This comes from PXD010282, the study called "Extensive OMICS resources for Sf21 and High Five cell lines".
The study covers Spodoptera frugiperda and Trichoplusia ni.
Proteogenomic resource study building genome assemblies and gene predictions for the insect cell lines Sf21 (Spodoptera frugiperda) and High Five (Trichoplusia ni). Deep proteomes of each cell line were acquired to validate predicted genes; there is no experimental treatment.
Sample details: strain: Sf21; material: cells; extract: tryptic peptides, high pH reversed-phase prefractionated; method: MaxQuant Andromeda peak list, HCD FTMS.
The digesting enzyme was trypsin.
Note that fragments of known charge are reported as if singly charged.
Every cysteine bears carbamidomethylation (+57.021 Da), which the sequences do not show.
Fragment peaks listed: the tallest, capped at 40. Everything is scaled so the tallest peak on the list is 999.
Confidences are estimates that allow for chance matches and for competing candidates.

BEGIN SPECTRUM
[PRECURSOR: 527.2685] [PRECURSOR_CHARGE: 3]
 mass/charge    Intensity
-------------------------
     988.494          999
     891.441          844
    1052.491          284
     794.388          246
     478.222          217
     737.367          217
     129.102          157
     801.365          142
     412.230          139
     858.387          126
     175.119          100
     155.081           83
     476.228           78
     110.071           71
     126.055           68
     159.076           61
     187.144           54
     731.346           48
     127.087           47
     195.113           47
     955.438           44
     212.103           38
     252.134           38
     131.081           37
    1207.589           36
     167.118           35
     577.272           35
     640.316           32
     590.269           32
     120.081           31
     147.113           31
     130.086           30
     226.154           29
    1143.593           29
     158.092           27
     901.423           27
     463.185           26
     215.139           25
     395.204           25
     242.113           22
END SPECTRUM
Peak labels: 129.10 is y1-H2O; 110.07 is immonium H; 159.08 is b2; 131.08 is a2; 1207.59 is y10; 120.08 is immonium F; 147.11 is y1; 130.09 is y1-NH3; 1143.59 is y10-CH4SO; 242.11 is b3-H2O
Proposed peptides: {"TGTITTFKNAHNM[+15.9949]K": 0.60, "another sequence or form": 0.40}